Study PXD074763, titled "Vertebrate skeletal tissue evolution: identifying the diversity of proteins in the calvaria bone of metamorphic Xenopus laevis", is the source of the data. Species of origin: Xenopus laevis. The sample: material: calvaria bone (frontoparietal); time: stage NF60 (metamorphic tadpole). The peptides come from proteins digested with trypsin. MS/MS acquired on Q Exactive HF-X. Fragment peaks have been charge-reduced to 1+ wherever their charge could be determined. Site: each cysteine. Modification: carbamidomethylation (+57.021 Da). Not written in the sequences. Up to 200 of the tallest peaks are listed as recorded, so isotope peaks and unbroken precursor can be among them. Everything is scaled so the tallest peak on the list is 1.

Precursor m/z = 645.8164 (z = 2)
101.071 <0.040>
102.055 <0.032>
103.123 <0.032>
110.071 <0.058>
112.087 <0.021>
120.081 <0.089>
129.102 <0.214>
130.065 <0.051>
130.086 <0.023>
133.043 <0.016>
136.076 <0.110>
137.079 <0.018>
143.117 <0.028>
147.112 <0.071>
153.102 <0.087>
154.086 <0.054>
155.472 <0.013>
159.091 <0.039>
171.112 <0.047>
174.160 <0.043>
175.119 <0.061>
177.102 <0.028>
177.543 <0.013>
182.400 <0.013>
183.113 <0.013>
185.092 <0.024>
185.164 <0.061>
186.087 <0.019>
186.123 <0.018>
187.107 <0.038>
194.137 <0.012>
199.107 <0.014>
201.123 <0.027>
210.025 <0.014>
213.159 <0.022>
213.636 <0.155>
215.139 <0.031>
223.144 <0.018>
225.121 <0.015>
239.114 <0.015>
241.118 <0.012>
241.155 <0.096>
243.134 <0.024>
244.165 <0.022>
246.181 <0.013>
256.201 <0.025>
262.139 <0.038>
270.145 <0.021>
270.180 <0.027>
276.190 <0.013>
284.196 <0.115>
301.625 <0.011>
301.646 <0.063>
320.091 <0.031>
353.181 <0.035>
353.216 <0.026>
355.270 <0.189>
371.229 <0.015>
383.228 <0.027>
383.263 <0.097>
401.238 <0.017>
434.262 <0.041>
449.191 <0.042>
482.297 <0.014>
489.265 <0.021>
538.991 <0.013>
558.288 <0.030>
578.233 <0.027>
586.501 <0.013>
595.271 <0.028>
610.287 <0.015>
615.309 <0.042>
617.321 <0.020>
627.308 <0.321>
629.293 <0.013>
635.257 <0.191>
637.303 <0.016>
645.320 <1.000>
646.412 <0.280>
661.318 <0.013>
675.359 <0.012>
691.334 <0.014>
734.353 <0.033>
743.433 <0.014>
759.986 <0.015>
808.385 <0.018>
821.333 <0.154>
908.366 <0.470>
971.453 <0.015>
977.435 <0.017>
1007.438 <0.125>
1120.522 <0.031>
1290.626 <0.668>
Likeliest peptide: LGLVSWGEGCGR
Chance of being right: 0.99
Mods: only the fixed ones | Elemental formula: C55H87N17O17S | Theoretical neutral mass: 1289.6187 Da | Precursor error: -0.3 ppm | Explained intensity: 40% | Cleavages seen: 8 of 11 | Precursor neutral mass: 1289.618 Da | Peptide ends: one end was not made by the enzyme | Stretches of unproven order: L1-G2, G9-G11
Fragment annotation:
102.055 → Imm-E
112.087 → Imm-R-NH3
133.043 → Imm-C(cam)
143.117 → a2
153.102 → b2-H2O
159.091 → Imm-W
171.112 → b2
175.119 → y1
256.201 → a3
270.180 → int GLV
284.196 → b3
355.270 → a4
383.263 → b4
449.191 → y4
578.233 → y5
635.257 → y6
637.303 → p-NH3^2
821.333 → y7
908.366 → y8
1007.438 → y9
1120.522 → y10
1290.626 → p